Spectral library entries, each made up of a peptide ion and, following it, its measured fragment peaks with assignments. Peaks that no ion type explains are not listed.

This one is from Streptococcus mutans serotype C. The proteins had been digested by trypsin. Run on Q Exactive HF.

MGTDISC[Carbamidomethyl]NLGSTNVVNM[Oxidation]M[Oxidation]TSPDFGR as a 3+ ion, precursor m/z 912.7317
1286.531,0.27 <y11>
1222.550,0.37 <y11-CH4SO>
1187.481,0.49 <y10>
1123.479,0.61 <y10-CH4SO>
1073.427,0.11 <y9>
1009.443,0.12 <y9-CH4SO>
992.404,0.22 <b9>
975.393,0.11 <b9-NH3>
926.403,0.29 <y8>
879.331,0.11 <b8>
862.401,0.32 <y8-CH4SO>
779.368,0.67 <y7>
678.323,0.53 <y6>
591.289,1.00 <y5>
518.230,0.12 <b5>
490.235,0.11 <a5>
475.199,0.09 <internal ISC[Carbamidomethyl]N>
405.145,0.31 <b4>
379.207,0.75 <y3>
262.086,0.08 <internal NM[Oxidation]>
232.140,0.30 <y2>
216.097,0.08 <internal TN>
189.070,0.05 <b2>
How sure: almost certain, 99%